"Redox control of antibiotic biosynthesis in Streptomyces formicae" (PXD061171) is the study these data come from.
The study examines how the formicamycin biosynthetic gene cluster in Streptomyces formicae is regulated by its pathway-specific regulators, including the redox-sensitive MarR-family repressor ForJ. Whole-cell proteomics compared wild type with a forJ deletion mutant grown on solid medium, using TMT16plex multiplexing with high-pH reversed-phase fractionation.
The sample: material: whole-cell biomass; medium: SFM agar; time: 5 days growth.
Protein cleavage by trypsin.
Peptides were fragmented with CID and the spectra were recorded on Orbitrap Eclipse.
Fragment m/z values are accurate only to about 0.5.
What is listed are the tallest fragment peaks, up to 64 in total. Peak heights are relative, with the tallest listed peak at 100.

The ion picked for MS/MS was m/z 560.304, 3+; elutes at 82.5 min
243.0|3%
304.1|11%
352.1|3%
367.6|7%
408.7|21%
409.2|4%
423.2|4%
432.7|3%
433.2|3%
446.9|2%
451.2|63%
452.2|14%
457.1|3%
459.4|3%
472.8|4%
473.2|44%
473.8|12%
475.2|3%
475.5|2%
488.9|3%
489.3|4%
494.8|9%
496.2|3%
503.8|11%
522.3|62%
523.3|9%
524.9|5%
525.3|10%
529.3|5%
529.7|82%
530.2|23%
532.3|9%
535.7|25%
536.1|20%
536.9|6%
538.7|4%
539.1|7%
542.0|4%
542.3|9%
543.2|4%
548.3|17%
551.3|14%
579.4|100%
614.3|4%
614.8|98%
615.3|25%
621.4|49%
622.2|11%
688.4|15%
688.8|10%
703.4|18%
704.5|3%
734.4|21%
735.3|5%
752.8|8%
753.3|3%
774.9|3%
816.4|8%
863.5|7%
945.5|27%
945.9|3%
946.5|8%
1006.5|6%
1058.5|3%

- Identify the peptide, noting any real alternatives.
  [+304.2071]-GPDELEIVAFER, 0.99

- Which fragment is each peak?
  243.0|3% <?>
304.1|11% <y2>
352.1|3% <?>
367.6|7% <y6++>
408.7|21% <b5++>
409.2|4% <?>
423.2|4% <?>
432.7|3% <?>
433.2|3% <y3-H2O>
446.9|2% <?>
451.2|63% <y3>
452.2|14% <y3 isotope>
457.1|3% <?>
459.4|3% <b2>
472.8|4% <?>
473.2|44% <b6++>
473.8|12% <?>
475.2|3% <?>
475.5|2% <?>
488.9|3% <y8++>
489.3|4% <?>
494.8|9% <?>
496.2|3% <?>
503.8|11% <?>
522.3|62% <y4>
523.3|9% <y4 isotope>
524.9|5% <?>
525.3|10% <?>
529.3|5% <?>
529.7|82% <b7++>
530.2|23% <?>
532.3|9% <?>
535.7|25% <?>
536.1|20% <?>
536.9|6% <?>
538.7|4% <?>
539.1|7% <?>
542.0|4% <?>
542.3|9% <?>
543.2|4% <?>
548.3|17% <?>
551.3|14% <?>
579.4|100% <b8++>
614.3|4% <?>
614.8|98% <b9++>
615.3|25% <?>
621.4|49% <y5>
622.2|11% <y5 isotope>
688.4|15% <b10++>
688.8|10% <?>
703.4|18% <b4>
704.5|3% <b4 isotope>
734.4|21% <y6>
735.3|5% <y6 isotope>
752.8|8% <b11++>
753.3|3% <?>
774.9|3% <?>
816.4|8% <b5>
863.5|7% <y7>
945.5|27% <b6>
945.9|3% <?>
946.5|8% <?>
1006.5|6% <?>
1058.5|3% <b7>

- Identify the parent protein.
  FAD-dependent oxidoreductase (J4032_10485, A0ABY3WH63), residues 25 to 36; the same sequence is also encoded elsewhere (other genes: 1).